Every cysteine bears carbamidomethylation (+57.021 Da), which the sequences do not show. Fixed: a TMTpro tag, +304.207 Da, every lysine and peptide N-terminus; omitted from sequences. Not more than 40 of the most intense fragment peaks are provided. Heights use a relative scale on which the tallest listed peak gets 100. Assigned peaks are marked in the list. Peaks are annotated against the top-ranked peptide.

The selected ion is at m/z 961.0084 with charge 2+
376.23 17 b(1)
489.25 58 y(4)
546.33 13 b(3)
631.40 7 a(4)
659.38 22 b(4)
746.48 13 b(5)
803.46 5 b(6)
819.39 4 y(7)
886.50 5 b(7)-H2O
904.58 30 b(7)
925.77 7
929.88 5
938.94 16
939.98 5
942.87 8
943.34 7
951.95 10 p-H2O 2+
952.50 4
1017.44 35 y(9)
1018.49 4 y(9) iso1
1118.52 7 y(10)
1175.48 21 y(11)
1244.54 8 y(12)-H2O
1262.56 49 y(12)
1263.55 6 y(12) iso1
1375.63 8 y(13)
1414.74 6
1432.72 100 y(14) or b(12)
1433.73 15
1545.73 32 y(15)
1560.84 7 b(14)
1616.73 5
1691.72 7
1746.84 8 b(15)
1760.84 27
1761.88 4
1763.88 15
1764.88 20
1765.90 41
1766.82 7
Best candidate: ALGISGTPTSQDGAWR
Chance of being right: 99%
Calculated monoisotopic mass: 1920.0026 Da
Share of listed intensity explained: 70%
Cleavages seen: 10 of 15
Precursor neutral mass: 1920.002 Da
Stretches of unproven order: L2-G3, P8-T9, S10-D12, G13-A14

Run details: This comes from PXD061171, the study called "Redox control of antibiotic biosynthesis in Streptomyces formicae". Organism of origin: Streptomyces formicae. Experimental condition: material: whole-cell biomass; medium: SFM agar; time: 5 days growth. Proteolysis: trypsin. Fragmentation: CID; instrument: Orbitrap Eclipse. Fragment tolerance: 0.5 m/z.